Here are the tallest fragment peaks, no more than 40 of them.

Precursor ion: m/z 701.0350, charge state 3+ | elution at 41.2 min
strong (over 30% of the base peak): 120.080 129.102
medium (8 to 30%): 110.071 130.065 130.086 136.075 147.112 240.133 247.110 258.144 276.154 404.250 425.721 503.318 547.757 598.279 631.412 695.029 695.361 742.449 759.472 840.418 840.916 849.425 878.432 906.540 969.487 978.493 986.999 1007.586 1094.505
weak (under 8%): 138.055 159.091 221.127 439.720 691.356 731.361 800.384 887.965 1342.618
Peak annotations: 120.080: F immonium, 129.102: y1-H2O, 130.086: y1-NH3, 147.112: y1, 159.091: W immonium, 258.144: y2-H2O, 276.154: y2, 404.250: y3, 439.720: b6++, 503.318: y4, 547.757: b8++, 598.279: b9++, 631.412: y5, 695.029: precursor-H2O+++, 695.361: precursor-NH3+++, 731.361: b5, 742.449: y6-NH3, 759.472: y6, 840.418: b13-H2O++, 840.916: b13-NH3++, 849.425: b13++, 878.432: b6, 906.540: y7, 969.487: b15-NH3++, 978.493: y15-NH3++, 986.999: y15++, 1007.586: y8, 1094.505: b8, 1342.618: b10
Top hit: KMREWFSETFQKVKEK, probability 99%
Calculated monoisotopic mass: 2100.0826 Da
Precursor error: +0.3 ppm
Backbone bonds with an ion: 11 of 15
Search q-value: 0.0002
From protein: Apolipoprotein C-I (APOC1, P02654)
Location: 63-78
Measured neutral mass: 2100.083 Da
Residues the ladder does not order: M2-W5, S7-E8

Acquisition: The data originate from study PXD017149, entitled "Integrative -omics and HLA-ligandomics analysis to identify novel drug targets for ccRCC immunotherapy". Sample origin: Homo sapiens. Experimental condition: material: tumor tissue; clinical group: clear cell renal cell carcinoma; extract: HLA class II peptides (Tü39 and L243 immunoprecipitation). A protease was not used on the sample before the peptides were measured. Instrument: LTQ Orbitrap (fragmentation by HCD).